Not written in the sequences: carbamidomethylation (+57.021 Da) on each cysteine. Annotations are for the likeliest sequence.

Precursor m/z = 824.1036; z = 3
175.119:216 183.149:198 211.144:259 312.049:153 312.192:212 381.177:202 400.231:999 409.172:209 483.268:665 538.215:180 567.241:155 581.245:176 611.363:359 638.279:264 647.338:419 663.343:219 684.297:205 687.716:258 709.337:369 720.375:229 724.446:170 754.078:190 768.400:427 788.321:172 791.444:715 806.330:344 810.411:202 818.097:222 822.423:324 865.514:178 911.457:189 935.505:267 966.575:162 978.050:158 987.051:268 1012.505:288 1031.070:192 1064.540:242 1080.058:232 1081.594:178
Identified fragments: 175.119 (y1); 400.231 (y3); 581.245 (y4); 709.337 (y5); 822.423 (y6); 935.505 (y7); 1064.540 (y8); 1080.058 (y18^2); 720.375 (y18^3); 211.144 (b2); 312.192 (b3); 865.514 (b8); 647.338 (b12^2); 768.400 (b14^2); 483.268 (y4-H3PO4); 611.363 (y5-H3PO4); 724.446 (y6-H3PO4); 966.575 (y8-H3PO4); 1031.070 (y18-H3PO4^2); 1081.594 (y19-H3PO4^2); 987.051 (b18-H3PO4^2); 183.149 (a2); 791.444 (parent-H3PO4^3); 818.097 (parent-H2O^3)
Best match: LPTPTKLNPDTDLELIKT[Phospho]PQR [near certain]
Mods: phosphorylation on T18 | Theoretical neutral mass: 2469.2880 Da | Mass error: +0.4 ppm | Explained intensity: 69% | Measured neutral mass: 2469.289 Da

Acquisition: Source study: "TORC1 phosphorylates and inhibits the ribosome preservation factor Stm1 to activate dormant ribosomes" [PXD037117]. The study's record names Saccharomyces cerevisiae and Homo sapiens. The sample: extract: phosphopeptides (Fe(III)-IMAC enrichment). Spectra from Orbitrap Fusion Lumos.